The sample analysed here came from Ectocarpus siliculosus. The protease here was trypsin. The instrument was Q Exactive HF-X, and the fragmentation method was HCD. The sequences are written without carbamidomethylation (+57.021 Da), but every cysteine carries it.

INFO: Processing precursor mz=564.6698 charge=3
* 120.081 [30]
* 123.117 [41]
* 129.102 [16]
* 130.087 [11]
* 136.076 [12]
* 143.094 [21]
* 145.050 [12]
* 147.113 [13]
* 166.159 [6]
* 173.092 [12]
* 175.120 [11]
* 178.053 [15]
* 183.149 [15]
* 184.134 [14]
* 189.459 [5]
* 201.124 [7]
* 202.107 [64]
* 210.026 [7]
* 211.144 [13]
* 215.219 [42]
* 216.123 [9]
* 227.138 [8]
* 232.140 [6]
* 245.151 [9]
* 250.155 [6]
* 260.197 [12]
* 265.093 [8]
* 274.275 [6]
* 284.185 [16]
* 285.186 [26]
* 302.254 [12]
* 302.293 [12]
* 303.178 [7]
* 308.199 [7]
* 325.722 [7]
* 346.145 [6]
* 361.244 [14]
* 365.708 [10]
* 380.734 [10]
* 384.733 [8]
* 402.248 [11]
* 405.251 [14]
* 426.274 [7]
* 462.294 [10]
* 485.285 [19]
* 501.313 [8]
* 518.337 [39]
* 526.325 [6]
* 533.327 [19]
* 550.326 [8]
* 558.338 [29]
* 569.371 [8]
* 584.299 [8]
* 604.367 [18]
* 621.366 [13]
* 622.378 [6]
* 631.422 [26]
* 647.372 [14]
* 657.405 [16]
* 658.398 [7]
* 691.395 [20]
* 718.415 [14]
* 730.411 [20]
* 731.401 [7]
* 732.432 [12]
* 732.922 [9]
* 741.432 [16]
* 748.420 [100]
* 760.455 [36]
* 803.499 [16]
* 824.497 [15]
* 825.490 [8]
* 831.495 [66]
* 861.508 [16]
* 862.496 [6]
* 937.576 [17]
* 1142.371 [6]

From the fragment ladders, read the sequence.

The neutral mass is 1690.988 Da for the 3+ precursor at m/z 564.6698.

y series read C-terminus first; origin at water plus a proton (19.018):
y1 147.113: +128.095 = K
y2 260.197: +113.084 = L/I
y3 361.244: +101.047 = T
y4 462.294: +101.050 = T
y5 533.327: +71.033 = A
y6 604.367: +71.040 = A
y7 691.395: +87.028 = S
y8 748.420: +57.025 = G
y9 861.508: +113.088 = L/I
The whole peptide (MH+) lies 830.49 above the last y ion, matching an unresolved gap

The b series is read from the N-terminus and starts from a proton (1.007):
b2 211.144: +210.137 = maybe L/I + P; order not shown
b3 308.199: +97.055 = P
b4 405.251: +97.052 = P
b5 518.337: +113.086 = L/I
b6 631.422: +113.085 = L/I
b7 760.455: +129.033 = E
b8 831.495: +71.040 = A

These singly charged ions give only part of the sequence: [210.137]PPLLEALGSAATTLK. Read L as L or I.

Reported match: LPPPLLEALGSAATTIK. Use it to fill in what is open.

210.137: LP, 210.137 by calculation
Calculated mass 1690.987 Da; observed 1690.988 Da.

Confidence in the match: 98%
Ions assigned: 129.102 y1-H2O, 130.087 y1-NH3, 147.113 y1, 173.092 int. AT, 183.149 a2, 211.144 b2, 260.197 y2, 308.199 b3, 361.244 y3, 365.708 y8-H2O++, 405.251 b4, 462.294 y4, 518.337 b5, 533.327 y5, 550.326 int. PPLLE, 604.367 y6, 621.366 int. PPLLEA, 631.422 b6, 691.395 y7, 730.411 y8-H2O, 731.401 y8-NH3, 732.432 y15-H2O++, 732.922 y15-NH3++, 741.432 y15++, 748.420 y8, 760.455 b7, 803.499 a8, 831.495 b8, 861.508 y9